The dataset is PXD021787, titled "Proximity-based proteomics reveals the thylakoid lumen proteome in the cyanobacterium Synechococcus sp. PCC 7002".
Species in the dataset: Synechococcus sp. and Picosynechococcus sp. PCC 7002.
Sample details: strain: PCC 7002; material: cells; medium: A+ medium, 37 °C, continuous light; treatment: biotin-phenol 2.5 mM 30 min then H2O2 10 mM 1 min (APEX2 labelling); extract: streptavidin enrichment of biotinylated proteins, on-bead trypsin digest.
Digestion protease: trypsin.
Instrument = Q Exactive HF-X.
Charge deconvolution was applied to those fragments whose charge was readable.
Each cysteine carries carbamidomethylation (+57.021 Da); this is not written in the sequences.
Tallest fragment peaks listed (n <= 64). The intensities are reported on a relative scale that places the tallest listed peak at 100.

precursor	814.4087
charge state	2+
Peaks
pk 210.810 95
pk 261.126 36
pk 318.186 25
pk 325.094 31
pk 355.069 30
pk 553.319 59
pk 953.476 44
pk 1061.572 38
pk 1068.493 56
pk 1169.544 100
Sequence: IVVM(+15.99)TDADVDGAHIR
Confidence: 90%
Runners-up: none
Mods: oxidation on M4
Molecular formula: C68H114N20O24S
Explained intensity: 50%
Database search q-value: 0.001
Neutral mass: 1626.803 Da
Residues whose order the peaks leave open: I1-M4, A7-D10, G11-R15
Matched peaks:
553.319	y_5
953.476	y_9
1068.493	y_10
1169.544	y_11